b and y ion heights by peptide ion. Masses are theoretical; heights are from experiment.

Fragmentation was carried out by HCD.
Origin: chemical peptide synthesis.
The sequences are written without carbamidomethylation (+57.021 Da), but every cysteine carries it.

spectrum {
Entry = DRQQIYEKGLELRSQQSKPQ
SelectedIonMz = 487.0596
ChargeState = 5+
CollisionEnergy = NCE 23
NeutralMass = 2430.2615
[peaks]
147.076 7 <y1+>
244.129 4 <y2+>
264.630 6 <b4++>
272.135 2 <b2+>
321.172 2 <b5++>
400.194 4 <b3+>
459.256 4 <y4+>
479.757 1 <y8++>
500.283 5 <y13+++>
528.253 32 <b4+>
536.299 6 <y9++>
543.297 9 <y14+++>
543.962 3 <b13+++>
597.651 100 <y15+++>
600.820 3 <y10++>
615.659 3 <b15+++>
616.325 2 <b10++>
635.346 14 <y16+++>
641.337 2 <b5+>
657.362 2 <y11++>
678.032 1 <y17+++>
685.873 5 <y12++>
749.920 2 <y13++>
}

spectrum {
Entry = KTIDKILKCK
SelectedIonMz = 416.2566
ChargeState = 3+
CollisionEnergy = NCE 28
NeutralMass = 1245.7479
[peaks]
147.113 7 <y1+>
230.150 2 <b2+>
274.665 5 <y4++>
307.143 28 <y2+>
331.207 9 <y5++>
343.234 2 <b3+>
350.224 3 <b6++>
395.254 17 <y6++>
435.238 23 <y3+>
452.768 16 <y7++>
458.261 12 <b4+>
470.813 1 <b8++>
509.310 27 <y8++>
548.323 50 <y4+>
550.828 17 <b9++>
559.834 100 <y9++>
586.356 15 <b5+>
661.407 18 <y5+>
699.440 2 <b6+>
789.502 6 <y6+>
812.524 2 <b7+>
904.528 19 <y7+>
}

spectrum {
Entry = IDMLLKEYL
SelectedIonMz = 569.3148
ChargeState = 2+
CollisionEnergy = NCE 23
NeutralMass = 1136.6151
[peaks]
132.102 50 <y1+>
229.118 79 <b2+>
295.165 20 <y2+>
360.159 51 <b3+>
422.236 2 <b7++>
424.208 4 <y3+>
455.259 17 <y7++>
473.243 35 <b4+>
503.768 14 <b8++>
512.773 2 <y8++>
552.303 50 <y4+>
586.327 12 <b5+>
665.387 88 <y5+>
714.422 3 <b6+>
778.471 56 <y6+>
843.464 39 <b7+>
909.511 100 <y7+>
1006.528 67 <b8+>
1024.538 69 <y8+>
}

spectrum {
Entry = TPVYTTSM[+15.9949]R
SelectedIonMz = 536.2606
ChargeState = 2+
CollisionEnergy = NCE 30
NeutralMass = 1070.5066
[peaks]
175.119 3 <y1+>
199.108 37 <b2+>
298.176 35 <b3+>
387.676 2 <y6++>
409.186 6 <y3+>
437.210 1 <y7++>
461.239 11 <b4+>
485.737 54 <y8++>
510.234 18 <y4+>
562.287 2 <b5+>
611.282 58 <y5+>
774.345 100 <y6+>
873.413 42 <y7+>
970.466 5 <y8+>
}

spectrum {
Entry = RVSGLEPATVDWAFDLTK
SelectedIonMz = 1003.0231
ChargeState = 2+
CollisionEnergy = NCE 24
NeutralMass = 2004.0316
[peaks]
147.113 26 <y1+>
248.160 57 <y2+>
256.177 4 <b2+>
361.245 66 <y3+>
476.271 28 <y4+>
513.314 8 <b5+>
563.299 7 <b11++>
623.340 24 <y5+>
642.357 96 <b6+>
656.338 12 <b12++>
691.857 27 <b13++>
694.377 15 <y6+>
765.391 7 <b14++>
810.447 14 <b8+>
822.904 28 <b15++>
879.446 23 <b16++>
880.456 70 <y7+>
911.495 12 <b9+>
929.970 30 <b17++>
995.483 43 <y8+>
1010.563 32 <b10+>
1094.552 5 <y9+>
1125.590 100 <b11+>
1311.669 11 <b12+>
1363.689 38 <y12+>
1382.706 22 <b13+>
1529.775 16 <b14+>
1644.802 32 <b15+>
1757.886 20 <b16+>
1858.933 8 <b17+>
}

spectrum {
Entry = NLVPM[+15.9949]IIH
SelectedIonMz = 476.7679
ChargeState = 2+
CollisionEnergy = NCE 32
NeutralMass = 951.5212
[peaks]
156.077 28 <y1+>
228.134 88 <b2+>
269.161 26 <y2+>
313.670 27 <y5++>
327.203 49 <b3+>
382.245 14 <y3+>
529.280 8 <y4+>
626.333 100 <y5+>
725.401 23 <y6+>
838.486 3 <y7+>
}

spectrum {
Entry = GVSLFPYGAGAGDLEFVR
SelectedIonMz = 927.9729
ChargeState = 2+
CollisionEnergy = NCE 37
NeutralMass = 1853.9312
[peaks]
157.097 14 <b2+>
175.119 21 <y1+>
244.129 28 <b3+>
274.187 3 <y2+>
357.213 4 <b4+>
421.256 13 <y3+>
550.298 5 <y4+>
663.382 46 <y5+>
676.336 4 <y13++>
778.409 4 <y6+>
835.431 14 <y7+>
906.468 7 <y8+>
963.489 21 <y9+>
1034.526 12 <y10+>
1091.548 36 <y11+>
1254.611 19 <y12+>
1351.664 100 <y13+>
1498.733 9 <y14+>
}

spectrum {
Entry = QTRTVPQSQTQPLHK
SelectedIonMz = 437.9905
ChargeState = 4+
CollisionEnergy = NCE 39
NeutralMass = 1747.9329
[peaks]
147.113 25 <y1+>
230.114 15 <b2+>
244.135 3 <b4++>
247.658 5 <y4++>
284.172 100 <y2+>
293.669 7 <b5++>
342.195 16 <b6++>
362.211 2 <y6++>
386.215 15 <b3+>
397.256 11 <y3+>
406.225 5 <b7++>
449.741 5 <b8++>
487.262 40 <b4+>
494.309 100 <y4+>
586.331 80 <b5+>
683.383 8 <b6+>
723.415 16 <y6+>
811.442 13 <b7+>
898.474 3 <b8+>
938.505 15 <y8+>
}

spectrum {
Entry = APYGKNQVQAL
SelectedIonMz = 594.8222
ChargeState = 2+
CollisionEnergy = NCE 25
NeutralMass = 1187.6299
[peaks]
132.102 16 <y1+>
169.097 31 <b2+>
203.139 45 <y2+>
331.198 31 <y3+>
332.160 12 <b3+>
380.193 5 <b7++>
389.182 5 <b4+>
429.727 9 <b8++>
430.266 5 <y4+>
493.756 88 <b9++>
510.777 16 <y9++>
517.277 8 <b5+>
529.275 100 <b10++>
558.325 2 <y5+>
559.304 96 <y10++>
631.320 4 <b6+>
672.367 2 <y6+>
759.378 18 <b7+>
800.462 3 <y7+>
857.484 33 <y8+>
858.447 65 <b8+>
986.505 46 <b9+>
1020.547 47 <y9+>
1057.542 6 <b10+>
1117.600 3 <y10+>
}

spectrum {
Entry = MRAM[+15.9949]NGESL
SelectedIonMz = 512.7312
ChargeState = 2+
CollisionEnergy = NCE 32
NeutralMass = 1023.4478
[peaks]
132.102 59 <y1+>
219.134 100 <y2+>
288.149 8 <b2+>
310.636 5 <b5++>
339.147 14 <b6++>
359.186 3 <b3+>
403.668 3 <b7++>
447.184 4 <b8++>
506.221 19 <b4+>
620.264 17 <b5+>
677.286 35 <b6+>
806.328 99 <b7+>
893.360 35 <b8+>
}

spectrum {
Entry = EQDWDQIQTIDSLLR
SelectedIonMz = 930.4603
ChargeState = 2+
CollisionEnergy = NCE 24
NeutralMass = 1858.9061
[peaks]
175.119 12 <y1+>
258.108 14 <b2+>
288.203 12 <y2+>
373.135 13 <b3+>
401.287 6 <y3+>
488.319 19 <y4+>
559.215 6 <b4+>
603.346 55 <y5+>
674.242 8 <b5+>
716.430 23 <y6+>
744.396 5 <y12++>
801.910 3 <y13++>
802.300 12 <b6+>
817.478 58 <y7+>
865.939 2 <y14++>
915.384 20 <b7+>
945.536 100 <y8+>
1043.443 6 <b8+>
1058.620 43 <y9+>
1144.491 3 <b9+>
1186.679 26 <y10+>
1257.575 3 <b10+>
1301.706 38 <y11+>
1372.602 1 <b11+>
1487.785 10 <y12+>
1602.812 16 <y13+>
}

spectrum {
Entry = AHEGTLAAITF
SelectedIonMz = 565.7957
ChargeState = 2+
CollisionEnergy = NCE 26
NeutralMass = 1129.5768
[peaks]
166.086 36 <y1+>
209.103 6 <b2+>
267.134 100 <y2+>
338.146 2 <b3+>
340.672 4 <b7++>
376.190 17 <b8++>
380.218 4 <y3+>
432.732 14 <b9++>
483.256 45 <b10++>
496.215 2 <b5+>
609.299 8 <b6+>
680.336 21 <b7+>
751.373 97 <b8+>
864.457 94 <b9+>
965.505 14 <b10+>
}

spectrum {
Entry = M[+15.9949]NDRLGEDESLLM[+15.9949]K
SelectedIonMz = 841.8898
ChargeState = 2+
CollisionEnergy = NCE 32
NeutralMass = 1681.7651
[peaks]
147.113 36 <y1+>
294.148 100 <y2+>
407.232 37 <y3+>
474.198 14 <b8++>
520.316 10 <y4+>
533.214 8 <b4+>
538.719 26 <b9++>
582.235 43 <b10++>
607.348 8 <y5+>
638.777 10 <b11++>
646.298 5 <b5+>
653.837 11 <y11++>
695.319 6 <b12++>
736.391 13 <y6+>
768.372 9 <y13++>
832.362 11 <b7+>
947.389 39 <b8+>
1076.431 23 <b9+>
1163.463 45 <b10+>
1276.547 77 <b11+>
1389.631 63 <b12+>
1536.667 8 <b13+>
}